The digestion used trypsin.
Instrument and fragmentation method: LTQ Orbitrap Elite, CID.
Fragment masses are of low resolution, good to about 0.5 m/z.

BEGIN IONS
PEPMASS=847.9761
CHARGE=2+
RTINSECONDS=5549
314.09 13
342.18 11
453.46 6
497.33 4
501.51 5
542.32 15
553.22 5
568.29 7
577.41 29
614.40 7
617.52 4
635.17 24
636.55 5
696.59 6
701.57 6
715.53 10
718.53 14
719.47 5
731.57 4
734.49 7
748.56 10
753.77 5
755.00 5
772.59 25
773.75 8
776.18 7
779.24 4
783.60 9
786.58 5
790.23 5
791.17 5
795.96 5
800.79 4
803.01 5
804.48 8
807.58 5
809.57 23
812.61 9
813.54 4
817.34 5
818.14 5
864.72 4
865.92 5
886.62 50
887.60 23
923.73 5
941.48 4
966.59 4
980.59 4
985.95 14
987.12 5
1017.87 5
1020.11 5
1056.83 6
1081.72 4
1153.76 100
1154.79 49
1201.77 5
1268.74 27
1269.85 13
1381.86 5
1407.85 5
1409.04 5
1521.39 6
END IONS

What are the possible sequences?
AELLDPAVNGTLNVLR, probability 0.99

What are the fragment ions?
501.51  y4
614.40  y5
715.53  y6
772.59  y7
886.62  y8
1056.83  y10
1153.76  y11
577.41  y11 2+
1268.74  y12
635.17  y12 2+
1381.86  y13
812.61  y15 2+
314.09  b3
542.32  b5
809.57  b8
980.59  b10
1081.72  b11
1407.85  b14
773.75  y7 M+1
887.60  y8 M+1
1154.79  y11 M+1
1269.85  y12 M+1
1409.04  b14 M+1

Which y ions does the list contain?
y4, y5, y6, y7, y8, y10, y11, y12, y13 and y15.